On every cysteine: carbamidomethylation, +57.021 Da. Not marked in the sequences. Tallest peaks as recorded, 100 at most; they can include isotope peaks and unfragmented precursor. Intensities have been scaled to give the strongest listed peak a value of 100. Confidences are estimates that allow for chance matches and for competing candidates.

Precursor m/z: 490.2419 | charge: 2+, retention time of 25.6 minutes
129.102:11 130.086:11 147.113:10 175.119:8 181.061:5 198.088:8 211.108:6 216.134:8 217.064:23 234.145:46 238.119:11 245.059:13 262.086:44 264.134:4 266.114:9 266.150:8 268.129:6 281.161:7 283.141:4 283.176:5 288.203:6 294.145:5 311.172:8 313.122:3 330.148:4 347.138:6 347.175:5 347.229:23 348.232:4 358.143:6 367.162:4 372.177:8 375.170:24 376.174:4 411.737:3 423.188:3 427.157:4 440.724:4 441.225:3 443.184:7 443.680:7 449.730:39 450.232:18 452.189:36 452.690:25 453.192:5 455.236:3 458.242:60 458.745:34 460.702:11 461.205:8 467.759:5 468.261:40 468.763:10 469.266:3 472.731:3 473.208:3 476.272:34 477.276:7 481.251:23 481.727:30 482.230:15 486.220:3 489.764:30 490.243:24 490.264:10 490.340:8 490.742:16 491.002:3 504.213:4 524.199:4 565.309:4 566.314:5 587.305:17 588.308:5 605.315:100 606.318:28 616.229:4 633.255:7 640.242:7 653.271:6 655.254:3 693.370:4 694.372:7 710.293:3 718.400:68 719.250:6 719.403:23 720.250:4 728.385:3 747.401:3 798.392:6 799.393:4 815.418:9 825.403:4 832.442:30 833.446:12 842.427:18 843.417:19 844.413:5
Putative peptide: M(+15.99)NIEEISK (prob. 0.99)
Modifications: oxidation on M1; Chemical formula: C40H70N10O16S; Precursor mass error: +0.1 ppm; Bond coverage: 7 of 7; Source protein: Elongation factor P (efp, A0A916P4W4); Residues: 1-8; Organism: Dehalococcoides mccartyi; Measured neutral mass: 978.469 Da
Identified fragments:
y1-H2O	129.102
y1-NH3	130.086
y1	147.113
b2-CH4SO	198.088
y2-H2O	216.134
y2	234.145
b2-NH3	245.059
b2	262.086
b3-CH4SO	311.172
a3	347.175
y3	347.229
y3 isotope	348.232
b3-NH3	358.143
int IEE	372.177
b3	375.170
b3 isotope	376.174
parent-CH4SO 2+	458.242
parent-CH4SO 2+ isotope	458.745
y4	476.272
y4 isotope	477.276
parent-NH3 2+	481.727
parent-NH3 2+ isotope	482.230
int NIEE	486.220
parent 2+	490.243
parent 2+ isotope	490.742
b4	504.213
y5-H2O	587.305
y5-H2O isotope	588.308
y5	605.315
y5 isotope	606.318
b5-NH3	616.229
b5	633.255
y6	718.400
y6 isotope	719.403
y7-NH3	815.418
y7	832.442
y7 isotope	833.446

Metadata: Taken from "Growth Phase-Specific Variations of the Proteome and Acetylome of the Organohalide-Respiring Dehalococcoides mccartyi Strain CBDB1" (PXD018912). The sample was taken from Dehalococcoides mccartyi CBDB1. Urea lysis with freeze/thaw and sonication, DTT/IAA, trypsin digestion, C18 desalting; acetyl-lysine peptides enriched with PTMScan antibody beads; nanoLC C18 100 min gradient, Orbitrap Fusion or Q Exactive HF, HCD data-dependent acquisition. Experimental condition: strain: CBDB1; material: cells; medium: carbonate-buffered synthetic medium with acetate, hydrogen and 1,2,3-trichlorobenzene. The proteins underwent trypsin digestion.